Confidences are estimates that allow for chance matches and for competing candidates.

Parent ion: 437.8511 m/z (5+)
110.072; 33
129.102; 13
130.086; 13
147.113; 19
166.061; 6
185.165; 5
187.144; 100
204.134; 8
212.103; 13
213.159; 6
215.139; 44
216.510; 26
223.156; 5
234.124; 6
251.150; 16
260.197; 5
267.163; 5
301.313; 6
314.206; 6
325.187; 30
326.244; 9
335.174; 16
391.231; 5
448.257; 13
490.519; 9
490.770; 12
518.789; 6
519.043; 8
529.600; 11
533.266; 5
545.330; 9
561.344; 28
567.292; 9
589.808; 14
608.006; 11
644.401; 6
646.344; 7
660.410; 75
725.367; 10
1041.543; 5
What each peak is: 110.07 = imm H; 129.10 = y1-H2O+; 130.09 = y1-NH3+; 147.11 = y1+; 187.14 = y3++; 260.20 = y2+; 391.23 = y7++; 545.33 = y5+; 589.81 = b11++; 608.01 = y17+++; 644.40 = y6+; 646.34 = b12++
Proposed sequence: ILHGGMIDRQGLLHVGDIIK (90%)
Mods: none
Chemical formula: C97H165N29O26S
Precursor mass error: -0.5 ppm
Explained intensity: 37%
Taxon: Mus musculus
Observed mass: 2184.219 Da
Order not shown by the fragments: I1-H3, G4-G11, G16-D17
Probably mixed in: TLVLLMGK (2+, m/z 437.77): 204.13 = y2+; 215.14 = b2+; 314.21 = b3+; 335.17 = y3+; 448.26 = y4+; 561.34 = y5+; 660.41 = y6+

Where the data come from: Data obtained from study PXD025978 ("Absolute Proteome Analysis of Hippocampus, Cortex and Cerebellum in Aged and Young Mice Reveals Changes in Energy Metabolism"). Derived from Mus musculus. Sample conditions: strain: C57BL/10J; extract: SDS lysate, MED FASP LysC and trypsin digest. Peptides were produced with trypsin as the protease. Setup: Q Exactive HF, HCD.